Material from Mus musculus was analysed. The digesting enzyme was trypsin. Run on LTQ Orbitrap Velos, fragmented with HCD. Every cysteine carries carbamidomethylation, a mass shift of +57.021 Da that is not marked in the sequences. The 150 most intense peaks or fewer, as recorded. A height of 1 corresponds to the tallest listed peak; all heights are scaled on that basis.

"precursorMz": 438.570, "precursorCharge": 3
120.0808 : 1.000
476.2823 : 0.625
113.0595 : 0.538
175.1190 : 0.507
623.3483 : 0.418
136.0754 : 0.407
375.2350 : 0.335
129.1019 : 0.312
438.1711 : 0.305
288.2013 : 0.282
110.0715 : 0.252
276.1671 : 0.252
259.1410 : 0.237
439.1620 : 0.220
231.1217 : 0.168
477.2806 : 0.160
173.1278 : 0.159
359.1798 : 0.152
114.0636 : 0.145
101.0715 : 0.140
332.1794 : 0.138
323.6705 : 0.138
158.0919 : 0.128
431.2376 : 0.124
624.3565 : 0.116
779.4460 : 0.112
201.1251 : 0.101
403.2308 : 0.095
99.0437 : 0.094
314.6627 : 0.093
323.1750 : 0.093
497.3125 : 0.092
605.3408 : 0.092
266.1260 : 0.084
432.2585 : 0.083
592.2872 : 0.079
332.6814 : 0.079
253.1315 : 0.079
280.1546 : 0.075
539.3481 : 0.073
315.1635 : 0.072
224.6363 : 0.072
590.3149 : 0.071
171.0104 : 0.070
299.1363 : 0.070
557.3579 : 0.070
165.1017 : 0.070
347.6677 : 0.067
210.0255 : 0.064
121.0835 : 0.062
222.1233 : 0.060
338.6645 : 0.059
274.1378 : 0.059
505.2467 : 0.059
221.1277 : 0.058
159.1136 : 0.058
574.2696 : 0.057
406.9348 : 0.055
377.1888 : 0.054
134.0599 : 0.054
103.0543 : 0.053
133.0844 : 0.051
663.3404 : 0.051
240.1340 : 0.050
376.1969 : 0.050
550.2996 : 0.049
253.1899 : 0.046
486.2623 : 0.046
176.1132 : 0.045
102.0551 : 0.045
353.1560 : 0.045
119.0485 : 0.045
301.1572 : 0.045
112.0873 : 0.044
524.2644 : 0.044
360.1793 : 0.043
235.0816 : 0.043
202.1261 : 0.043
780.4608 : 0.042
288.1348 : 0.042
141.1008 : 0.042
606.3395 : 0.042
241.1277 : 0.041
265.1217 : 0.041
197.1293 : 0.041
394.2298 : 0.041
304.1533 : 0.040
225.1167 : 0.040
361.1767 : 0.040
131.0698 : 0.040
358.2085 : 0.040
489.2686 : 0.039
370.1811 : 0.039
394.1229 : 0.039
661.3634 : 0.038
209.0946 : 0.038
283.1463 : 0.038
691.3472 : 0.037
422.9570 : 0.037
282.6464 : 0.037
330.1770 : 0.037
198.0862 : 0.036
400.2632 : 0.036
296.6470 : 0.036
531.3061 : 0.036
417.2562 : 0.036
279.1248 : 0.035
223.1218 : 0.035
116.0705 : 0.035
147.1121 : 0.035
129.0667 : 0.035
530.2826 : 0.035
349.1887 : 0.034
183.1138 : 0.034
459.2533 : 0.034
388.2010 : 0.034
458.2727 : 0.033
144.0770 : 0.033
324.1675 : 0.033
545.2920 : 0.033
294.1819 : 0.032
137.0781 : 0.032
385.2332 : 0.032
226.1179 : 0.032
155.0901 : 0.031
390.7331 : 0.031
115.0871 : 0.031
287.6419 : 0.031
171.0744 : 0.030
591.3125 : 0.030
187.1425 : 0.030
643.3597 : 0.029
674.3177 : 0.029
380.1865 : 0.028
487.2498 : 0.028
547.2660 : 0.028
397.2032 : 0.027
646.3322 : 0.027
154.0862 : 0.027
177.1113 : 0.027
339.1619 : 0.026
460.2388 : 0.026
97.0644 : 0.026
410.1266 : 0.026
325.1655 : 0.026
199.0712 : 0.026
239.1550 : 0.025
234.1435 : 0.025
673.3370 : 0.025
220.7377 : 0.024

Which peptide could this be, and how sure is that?
[-17.0265]-QKHQSVFTVTR (confidence 99%)

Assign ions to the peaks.
Imm-Q (101.0715); Imm-H (110.0715); Imm-R-NH3 (112.0873); Imm-F (120.0808); Imm-F isotope (121.0835); y1-NH3 (158.0919); int TV-CO (173.1278); y1 (175.1190); int TV-H2O (183.1138); int TV (201.1251); b2-H2O (222.1233); b2 (240.1340); b4 2+ (253.1315); y2-NH3 (259.1410); int HQ (266.1260); y2 (276.1671); b5-H2O 2+ (287.6419); b5-NH3 2+ (288.1348); b5 2+ (296.6470); int QSV (315.1635); int HQS (353.1560); y3-NH3 (358.2085); b3-H2O (359.1798); b3-H2O isotope (360.1793); y3 (375.2350); b3 (377.1888); y4-H2O (458.2727); y4-NH3 (459.2533); y4 (476.2823); b4-H2O (487.2498); b4 (505.2467); b5-H2O (574.2696); b5 (592.2872); y5-H2O (605.3408); y5-H2O isotope (606.3395); y5 (623.3483); y5 isotope (624.3565); b6-H2O (673.3370); b6-NH3 (674.3177); b6 (691.3472)

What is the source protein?
Complement C1q subcomponent subunit C (C1qc, Q02105), residues 117 to 127; the same sequence is also encoded elsewhere (other genes: 1).

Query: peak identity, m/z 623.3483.
The peak at m/z 623.3483 comes from y5, that is, the last 5 residues (FTVTR), charge 1+.

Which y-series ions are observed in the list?
y1, y2, y3, y4 and y5.

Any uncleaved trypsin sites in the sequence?
1 in total, after K2.